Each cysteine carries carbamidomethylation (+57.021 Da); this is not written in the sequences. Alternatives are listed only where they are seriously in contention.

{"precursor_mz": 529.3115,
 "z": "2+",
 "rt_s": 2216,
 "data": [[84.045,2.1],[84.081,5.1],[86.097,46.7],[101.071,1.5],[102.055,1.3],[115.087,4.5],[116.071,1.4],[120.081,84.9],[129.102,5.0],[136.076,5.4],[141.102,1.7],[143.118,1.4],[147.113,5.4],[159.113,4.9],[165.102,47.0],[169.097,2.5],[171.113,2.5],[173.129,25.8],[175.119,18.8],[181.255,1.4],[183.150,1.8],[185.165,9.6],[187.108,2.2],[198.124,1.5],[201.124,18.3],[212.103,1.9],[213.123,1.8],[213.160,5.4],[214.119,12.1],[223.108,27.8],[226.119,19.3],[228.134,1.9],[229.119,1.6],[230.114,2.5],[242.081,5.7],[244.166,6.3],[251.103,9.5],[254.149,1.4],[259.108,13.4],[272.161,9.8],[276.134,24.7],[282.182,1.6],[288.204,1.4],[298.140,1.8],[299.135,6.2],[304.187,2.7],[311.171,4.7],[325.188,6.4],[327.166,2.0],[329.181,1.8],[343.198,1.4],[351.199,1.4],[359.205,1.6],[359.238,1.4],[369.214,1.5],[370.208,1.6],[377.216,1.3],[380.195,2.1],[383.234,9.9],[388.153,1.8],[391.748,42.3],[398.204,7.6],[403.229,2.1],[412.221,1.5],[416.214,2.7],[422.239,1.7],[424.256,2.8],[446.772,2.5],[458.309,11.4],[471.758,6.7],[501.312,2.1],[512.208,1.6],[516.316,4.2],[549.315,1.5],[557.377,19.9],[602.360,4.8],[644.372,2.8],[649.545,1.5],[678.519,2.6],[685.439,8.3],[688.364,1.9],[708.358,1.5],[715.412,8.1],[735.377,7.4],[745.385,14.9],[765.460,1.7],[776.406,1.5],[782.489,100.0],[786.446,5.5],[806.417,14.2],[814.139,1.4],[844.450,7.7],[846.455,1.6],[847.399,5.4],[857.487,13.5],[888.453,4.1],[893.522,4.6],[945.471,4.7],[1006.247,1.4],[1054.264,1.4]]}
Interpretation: FQPQVVIAR - almost certain
Calculated monoisotopic mass: 1056.6080 Da
Mass error: +0.4 ppm
Matched intensity: 53%
Bonds covered: 6 of 8
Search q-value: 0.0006
Source protein: Slr1923 protein (slr1923, P74473)
Taxon: Synechocystis sp.
Neutral mass: 1056.608 Da
Order not fixed by the main ion series: F1-Q2, I7-A8
Peak identities:
- y1, 175.119
- y3, 359.238
- y4, 458.309
- y5, 557.377
- y6, 685.439
- y7, 782.489
- y7++, 391.748
- b2, 276.134
- y7-NH3, 765.460
- y7-NH3++, 383.234
- y8-NH3, 893.522
- b2-NH3, 259.108
- int(VI-CO), 185.165
- int(QP-CO), 198.124
- int(VI), 213.160
- int(QP), 226.119
- int(QV), 228.134
- int(PQV), 325.188
- int(PQVV), 424.256
- Imm-Q-NH3, 84.045
- Imm-L/I, 86.097
- Imm-Q, 101.071
- Imm-F, 120.081

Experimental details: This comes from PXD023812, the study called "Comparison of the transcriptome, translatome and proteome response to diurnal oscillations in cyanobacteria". The sample originates from Synechocystis sp. PCC 6803 substr. GT-I. Recorded for this sample: strain: PCC 6803 substrain GT-I; material: cells; medium: BG-11; setting: turbidostat photobioreactor, artificial day-night light regime, 7% CO2. Digest: trypsin. Instrument: Q Exactive HF (fragmentation by HCD).